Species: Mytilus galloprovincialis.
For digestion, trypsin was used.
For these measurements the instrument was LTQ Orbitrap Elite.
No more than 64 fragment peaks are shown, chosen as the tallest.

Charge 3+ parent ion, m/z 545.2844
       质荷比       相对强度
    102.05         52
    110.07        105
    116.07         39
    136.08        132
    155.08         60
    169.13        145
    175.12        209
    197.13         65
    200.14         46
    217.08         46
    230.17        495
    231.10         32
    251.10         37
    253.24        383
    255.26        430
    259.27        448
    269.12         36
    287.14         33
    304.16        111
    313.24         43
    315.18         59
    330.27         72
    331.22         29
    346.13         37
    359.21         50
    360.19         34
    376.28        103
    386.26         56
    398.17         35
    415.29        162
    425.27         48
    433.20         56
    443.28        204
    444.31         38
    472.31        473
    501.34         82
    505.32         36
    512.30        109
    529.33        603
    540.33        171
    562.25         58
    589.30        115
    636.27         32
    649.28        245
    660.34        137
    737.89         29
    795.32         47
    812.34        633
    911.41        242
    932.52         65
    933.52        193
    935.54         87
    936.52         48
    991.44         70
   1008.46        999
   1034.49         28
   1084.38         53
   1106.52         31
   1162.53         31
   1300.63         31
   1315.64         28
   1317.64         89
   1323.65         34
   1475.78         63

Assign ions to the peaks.
y1 +R at 175.12, y2 +E at 304.16, y3 +E at 433.20, y4 +E at 562.25, y5 +S at 649.28, y6 +Y at 812.34, y7 +V at 911.41, y8 +P at 1008.46, y10 +GP at 1162.53, b2 +NK(tmt) at 472.31, b3 +G at 529.33, y2-NH3 at 287.14, y6-NH3 at 795.32, y8-NH3 at 991.44, b3-NH3 at 512.30, a2 at 444.31, a3 at 501.34, int. GP at 155.08, int. PV-CO at 169.13, int. PV at 197.13, int. SE at 217.08, int. YS at 251.10, int. SEE at 346.13, int. PVY at 360.19, int. K(tmt)G at 415.29, imm(E) at 102.05, imm(Y) at 136.08, intact tag at 230.17

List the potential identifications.
NK(tmt)GPPVYSEEER (0.99)

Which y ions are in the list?
y1, y2, y3, y4, y5, y6, y7, y8 and y10.

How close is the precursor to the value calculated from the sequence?
theoretical_mz=545.2843; error=+0.2 ppm.